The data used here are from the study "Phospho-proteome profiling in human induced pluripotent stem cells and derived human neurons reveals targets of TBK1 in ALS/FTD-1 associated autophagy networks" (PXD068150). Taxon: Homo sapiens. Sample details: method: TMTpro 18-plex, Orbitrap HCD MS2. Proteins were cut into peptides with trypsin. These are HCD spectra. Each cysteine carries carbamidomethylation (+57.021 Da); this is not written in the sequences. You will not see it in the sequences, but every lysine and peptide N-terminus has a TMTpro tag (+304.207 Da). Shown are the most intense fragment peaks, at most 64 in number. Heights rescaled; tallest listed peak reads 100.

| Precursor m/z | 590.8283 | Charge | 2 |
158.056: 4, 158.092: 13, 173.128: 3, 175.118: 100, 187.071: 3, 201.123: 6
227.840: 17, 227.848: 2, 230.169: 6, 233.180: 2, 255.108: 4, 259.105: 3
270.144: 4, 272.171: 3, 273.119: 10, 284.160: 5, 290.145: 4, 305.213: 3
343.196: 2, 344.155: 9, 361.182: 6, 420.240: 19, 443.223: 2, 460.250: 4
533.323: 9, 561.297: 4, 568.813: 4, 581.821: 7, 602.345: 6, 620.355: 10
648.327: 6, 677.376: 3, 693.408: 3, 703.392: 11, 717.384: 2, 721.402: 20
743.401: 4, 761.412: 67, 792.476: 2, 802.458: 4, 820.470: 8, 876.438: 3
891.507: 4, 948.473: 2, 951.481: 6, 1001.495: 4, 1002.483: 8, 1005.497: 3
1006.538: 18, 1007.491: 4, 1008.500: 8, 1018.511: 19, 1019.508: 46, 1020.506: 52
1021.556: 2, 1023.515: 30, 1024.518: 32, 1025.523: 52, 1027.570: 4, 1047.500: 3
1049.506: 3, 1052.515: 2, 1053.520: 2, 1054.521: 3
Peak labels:
175.12	y1 +R
290.15	y2 +D
361.18	y3 +A
460.25	y4 +V
561.30	y5 +T
648.33	y6 +S
761.41	y7 +L
420.24	b1 +D
533.32	b2 +L
620.36	b3 +S
721.40	b4 +T
820.47	b5 +V
891.51	b6 +A
1006.54	b7 +D
158.09	y1-17
273.12	y2-17
344.16	y3-17
443.22	y4-17
743.40	y7-18
602.35	b3-18
703.39	b4-18
802.46	b5-18
693.41	a4
792.48	a5
581.82	precursor-18^2+
173.13	int(LS-28)
187.07	int(AD)
201.12	int(LS)
305.21	whole tag
Proposed peptide: DLSTVADR [very high, 99%]
Modified residues: only the fixed ones
Molecular formula: C43[13C]7H86N12[15N]2O18
Monoisotopic mass: 1179.6420 Da
Backbone bonds with an ion: 7 of 7
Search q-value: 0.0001
Protein match: Chromatin remodeling regulator CECR2 (CECR2, Q9BXF3)
Protein's organism: Homo sapiens
Residues whose order the peaks leave open: none